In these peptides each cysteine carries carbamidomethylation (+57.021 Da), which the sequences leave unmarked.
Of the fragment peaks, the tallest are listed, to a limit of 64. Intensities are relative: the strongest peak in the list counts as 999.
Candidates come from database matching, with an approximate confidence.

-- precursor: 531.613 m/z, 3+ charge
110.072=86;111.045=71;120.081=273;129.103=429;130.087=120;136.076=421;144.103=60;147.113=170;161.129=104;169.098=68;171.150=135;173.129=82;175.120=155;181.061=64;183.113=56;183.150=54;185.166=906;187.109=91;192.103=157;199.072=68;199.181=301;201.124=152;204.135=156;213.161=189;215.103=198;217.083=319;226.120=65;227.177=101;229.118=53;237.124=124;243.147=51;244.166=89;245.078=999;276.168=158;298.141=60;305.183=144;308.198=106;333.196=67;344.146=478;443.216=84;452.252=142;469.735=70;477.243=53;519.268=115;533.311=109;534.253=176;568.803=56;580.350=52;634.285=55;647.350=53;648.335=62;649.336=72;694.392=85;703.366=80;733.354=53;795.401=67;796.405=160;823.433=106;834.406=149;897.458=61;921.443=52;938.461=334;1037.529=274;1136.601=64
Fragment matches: 147.113 (y1) | 204.135 (y2) | 305.183 (y3) | 452.252 (y4) | 580.350 (y5) | 694.392 (y6) | 823.433 (y7) | 938.461 (y8) | 469.735 (y8++) | 1037.529 (y9) | 519.268 (y9++) | 1136.601 (y10) | 568.803 (y10++) | 213.161 (b2) | 129.103 (y1-H2O) | 130.087 (y1-NH3) | 187.109 (y2-NH3) | 921.443 (y8-NH3) | 185.166 (a2) | 344.146 (internal VDE) | 443.216 (internal VDEV) | 120.081 (imm. F)
Candidate: IVDEVVDENKFTGK
Reliability: firm
Next best: none
Calculated monoisotopic mass: 1591.8094 Da; Matched intensity: 44%; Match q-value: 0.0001; Observed mass: 1591.817 Da

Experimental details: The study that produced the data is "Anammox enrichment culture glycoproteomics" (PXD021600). The study's record names Candidatus Kuenenia stuttgartensis and Candidatus Brocadia sapporoensis. Sample details: material: enrichment culture biomass. Digested with trypsin. Instrument = Q Exactive; fragmentation = HCD.